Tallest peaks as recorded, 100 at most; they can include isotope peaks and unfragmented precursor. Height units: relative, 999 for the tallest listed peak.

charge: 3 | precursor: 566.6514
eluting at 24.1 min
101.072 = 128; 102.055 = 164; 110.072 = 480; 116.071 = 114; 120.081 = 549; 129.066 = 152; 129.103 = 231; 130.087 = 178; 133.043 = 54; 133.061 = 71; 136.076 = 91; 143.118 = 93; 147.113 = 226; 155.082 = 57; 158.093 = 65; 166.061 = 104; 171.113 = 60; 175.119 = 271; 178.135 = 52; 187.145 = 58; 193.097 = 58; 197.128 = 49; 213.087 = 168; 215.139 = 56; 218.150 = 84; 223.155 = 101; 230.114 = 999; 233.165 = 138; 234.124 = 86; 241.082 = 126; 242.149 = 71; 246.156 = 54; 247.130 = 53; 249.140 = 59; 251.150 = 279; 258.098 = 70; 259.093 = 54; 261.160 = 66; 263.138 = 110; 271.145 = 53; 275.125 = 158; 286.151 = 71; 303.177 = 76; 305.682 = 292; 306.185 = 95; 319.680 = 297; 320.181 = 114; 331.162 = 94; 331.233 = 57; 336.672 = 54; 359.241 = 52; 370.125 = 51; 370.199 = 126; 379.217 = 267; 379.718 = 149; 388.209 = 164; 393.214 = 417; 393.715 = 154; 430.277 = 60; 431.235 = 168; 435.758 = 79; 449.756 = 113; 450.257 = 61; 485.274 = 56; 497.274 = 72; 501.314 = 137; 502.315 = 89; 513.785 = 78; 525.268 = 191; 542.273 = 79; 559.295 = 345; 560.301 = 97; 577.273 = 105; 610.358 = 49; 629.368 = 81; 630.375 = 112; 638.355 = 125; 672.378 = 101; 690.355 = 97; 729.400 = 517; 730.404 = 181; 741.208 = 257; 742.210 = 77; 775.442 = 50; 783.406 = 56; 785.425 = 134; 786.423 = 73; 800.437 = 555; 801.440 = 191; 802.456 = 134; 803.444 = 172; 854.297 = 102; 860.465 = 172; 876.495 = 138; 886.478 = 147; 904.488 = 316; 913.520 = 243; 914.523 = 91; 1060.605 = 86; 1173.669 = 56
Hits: {"LHHHLFLAGLQQQR": "confident, 99%"}
Modifications: none | Share of listed intensity explained: 53% | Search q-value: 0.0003 | Protein match: Histone deacetylase 7 (HDAC7, Q8WUI4) | Location: 28-41 | Taxon: Homo sapiens | Neutral mass: 1696.932 Da | Residues whose order the peaks leave open: L1-H2
Marked peaks:
- imm(Q), 101.072
- imm(H), 110.072
- imm(F), 120.081
- internal AG, 129.066
- internal GL-28, 143.118
- y1-17, 158.093
- internal GL, 171.113
- y1, 175.119
- a2, 223.155
- internal LF-28, 233.165
- internal LQ, 242.149
- internal HH-28, 247.130
- b2, 251.150
- internal LF, 261.160
- b4^2, 263.138
- internal HH, 275.125
- y2-17, 286.151
- y2, 303.177
- b5^2, 319.680
- b5^2 iso1, 320.181
- b3-18, 370.199
- b3, 388.209
- b6^2, 393.214
- b6^2 iso1, 393.715
- y3, 431.235
- b7^2, 449.756
- b7^2 iso1, 450.257
- b8^2, 485.274
- a4, 497.274
- b9^2, 513.785
- b4, 525.268
- y4-17, 542.273
- y4, 559.295
- y4 iso1, 560.301
- a5, 610.358
- b5, 638.355
- y5, 672.378
- y6, 729.400
- y6 iso1, 730.404
- y7-17, 783.406
- b6, 785.425
- b6 iso1, 786.423
- y7, 800.437
- y7 iso1, 801.440
- y8, 913.520
- y8 iso1, 914.523
- y10, 1173.669

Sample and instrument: Sample species: Homo sapiens. Sample details: strain: 5-8F nasopharyngeal carcinoma cell line; material: cell lysate; health: nasopharyngeal carcinoma; extract: anti-EphA2 co-immunoprecipitate, SDS-PAGE in-gel tryptic digest. The proteins were cleaved with trypsin. Measured on Q Exactive (HCD).